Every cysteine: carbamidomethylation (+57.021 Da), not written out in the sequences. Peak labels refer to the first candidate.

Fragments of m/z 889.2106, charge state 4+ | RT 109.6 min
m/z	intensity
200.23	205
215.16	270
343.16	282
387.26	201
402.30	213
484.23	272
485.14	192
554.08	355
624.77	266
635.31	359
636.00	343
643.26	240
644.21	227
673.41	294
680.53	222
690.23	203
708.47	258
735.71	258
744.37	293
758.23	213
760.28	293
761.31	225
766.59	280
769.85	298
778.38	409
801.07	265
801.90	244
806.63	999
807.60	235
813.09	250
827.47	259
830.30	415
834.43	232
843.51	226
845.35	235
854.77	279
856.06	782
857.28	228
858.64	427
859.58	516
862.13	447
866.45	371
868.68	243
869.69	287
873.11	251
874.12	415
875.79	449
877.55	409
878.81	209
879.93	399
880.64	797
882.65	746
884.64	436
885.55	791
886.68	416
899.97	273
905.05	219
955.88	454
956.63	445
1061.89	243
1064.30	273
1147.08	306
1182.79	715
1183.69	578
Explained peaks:
806.63  y15²⁺
1182.79  y10
955.88  y18²⁺
778.38  y6
877.55  y7
866.45  y25³⁺
899.97  y17²⁺ or y26³⁺
484.23  y4-H2O
758.23  b7
387.26  y3
Sequences that fit:
#1 ATDLDIEVTETVAADVLDAGATTVPAHVIYDIVR [90%]
Elemental formula: C156H253N39O55; Theoretical neutral mass: 3552.8199 Da; Precursor mass error: -1.9 ppm; Share of listed intensity explained: 19%; Cleavages seen: 8 of 33; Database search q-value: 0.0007; Order not shown by the fragments: A1-E7, V8-T9, E10-V16, L17-A19, G20-V24, P25-H27, I29-D31, I32-R34

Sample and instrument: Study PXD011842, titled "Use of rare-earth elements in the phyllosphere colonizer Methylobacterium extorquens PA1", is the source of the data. Organism: Methylorubrum extorquens PA1. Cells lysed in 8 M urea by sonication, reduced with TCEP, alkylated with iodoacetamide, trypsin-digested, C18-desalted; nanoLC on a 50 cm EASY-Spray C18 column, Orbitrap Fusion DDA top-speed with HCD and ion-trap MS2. Conditions of this sample: strain: PA1; material: bacterial cells. Proteins were subjected to digestion with trypsin. Spectra from Orbitrap Fusion, fragmentation method HCD. Fragment masses are of low resolution, good to about 0.5 m/z.